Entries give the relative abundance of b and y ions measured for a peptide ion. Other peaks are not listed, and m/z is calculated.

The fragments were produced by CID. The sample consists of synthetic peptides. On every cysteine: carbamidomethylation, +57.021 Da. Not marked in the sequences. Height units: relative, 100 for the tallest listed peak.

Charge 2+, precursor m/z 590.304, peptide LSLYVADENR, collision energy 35
```text
175.119 | 1 (y(1))
201.123 | 4 (b(2))
289.162 | 5 (y(2))
302.638 | 2 (y(5)^2)
314.207 | 7 (b(3))
418.204 | 13 (y(3))
433.704 | 1 (y(7)^2)
477.271 | 20 (b(4))
490.246 | 32 (y(8)^2)
533.231 | 46 (y(4))
533.762 | 10 (y(9)^2)
576.339 | 36 (b(5))
604.269 | 100 (y(5))
647.376 | 14 (b(6))
703.337 | 72 (y(6))
762.403 | 6 (b(7))
866.400 | 48 (y(7))
891.446 | 4 (b(8))
979.484 | 15 (y(8))
1005.489 | 2 (b(9))
1066.516 | 4 (y(9))
```

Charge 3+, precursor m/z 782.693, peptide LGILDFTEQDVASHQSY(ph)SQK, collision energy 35
```text
284.197 | 5 (b(3))
397.281 | 4 (b(4))
479.195 | 2 (y(7)^2)
512.308 | 5 (b(5))
522.711 | 3 (y(8)^2)
558.229 | 4 (y(9)^2)
605.233 | 1 (y(4))
607.764 | 3 (y(10)^2)
659.376 | 9 (b(6))
665.277 | 4 (y(11)^2)
692.265 | 3 (y(5))
729.306 | 4 (y(12)^2)
760.424 | 12 (b(7))
763.878 | 30 (b(14)^2)
793.828 | 2 (y(13)^2)
820.324 | 2 (y(6))
844.352 | 29 (y(14)^2)
871.423 | 2 (b(16)^2)
889.467 | 2 (b(8))
917.886 | 35 (y(15)^2)
957.383 | 3 (y(7))
975.399 | 100 (y(16)^2)
992.938 | 5 (b(17)^2)
1017.525 | 2 (b(9))
1031.941 | 80 (y(17)^2)
1036.454 | 1 (b(18)^2)
1044.415 | 4 (y(8))
1088.483 | 7 (y(18)^2)
1100.483 | 4 (b(19)^2)
1115.452 | 2 (y(9))
1116.994 | 18 (y(19)^2)
1132.552 | 2 (b(10))
1214.520 | 2 (y(10))
1231.620 | 1 (b(11))
1302.658 | 1 (b(12))
```

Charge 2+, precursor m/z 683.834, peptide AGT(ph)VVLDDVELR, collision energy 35
```text
288.203 | 9 (y(2))
310.080 | 4 (b(3))
409.148 | 6 (b(4))
417.246 | 18 (y(3))
430.230 | 1 (y(7)^2)
479.764 | 3 (y(8)^2)
508.217 | 14 (b(5))
516.314 | 10 (y(4))
529.298 | 4 (y(9)^2)
619.805 | 7 (y(10)^2)
621.301 | 7 (b(6))
631.341 | 24 (y(5))
648.316 | 6 (y(11)^2)
736.328 | 7 (b(7))
746.368 | 49 (y(6))
851.355 | 6 (b(8))
859.452 | 100 (y(7))
950.423 | 4 (b(9))
958.520 | 59 (y(8))
1057.589 | 6 (y(9))
1079.466 | 3 (b(10))
1192.550 | 3 (b(11))
```

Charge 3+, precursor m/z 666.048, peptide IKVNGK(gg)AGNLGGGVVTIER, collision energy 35
```text
209.126 | 1 (y(3)^2)
228.152 | 3 (b(4)^2)
242.186 | 13 (b(2))
256.663 | 6 (b(5)^2)
259.650 | 5 (y(4)^2)
304.162 | 6 (y(2))
341.255 | 9 (b(3))
358.719 | 4 (y(6)^2)
387.229 | 4 (y(7)^2)
413.251 | 7 (b(7)^2)
415.740 | 7 (y(8)^2)
417.246 | 13 (y(3))
441.761 | 5 (b(8)^2)
444.251 | 6 (y(9)^2)
455.298 | 11 (b(4))
498.783 | 18 (b(9)^2)
500.793 | 9 (y(10)^2)
512.319 | 4 (b(5))
518.293 | 39 (y(4))
555.325 | 73 (b(10)^2)
557.814 | 13 (y(11)^2)
583.836 | 32 (b(11)^2)
586.325 | 15 (y(12)^2)
612.346 | 29 (b(12)^2)
617.362 | 93 (y(5))
621.844 | 32 (y(13)^2)
640.857 | 19 (b(13)^2)
690.391 | 54 (b(14)^2)
716.430 | 15 (y(6))
739.926 | 31 (b(15)^2)
742.913 | 12 (y(14)^2)
754.457 | 24 (b(6))
771.423 | 16 (y(15)^2)
773.452 | 24 (y(7))
790.449 | 13 (b(16)^2)
825.494 | 17 (b(7))
828.445 | 17 (y(16)^2)
830.473 | 68 (y(8))
846.991 | 14 (b(17)^2)
877.979 | 36 (y(17)^2)
882.516 | 10 (b(8))
887.495 | 100 (y(9))
911.513 | 10 (b(18)^2)
942.026 | 10 (y(18)^2)
996.559 | 8 (b(9))
1000.579 | 10 (y(10))
1109.643 | 4 (b(10))
1114.621 | 4 (y(11))
1166.664 | 4 (b(11))
1171.643 | 3 (y(12))
1242.680 | 1 (y(13))
```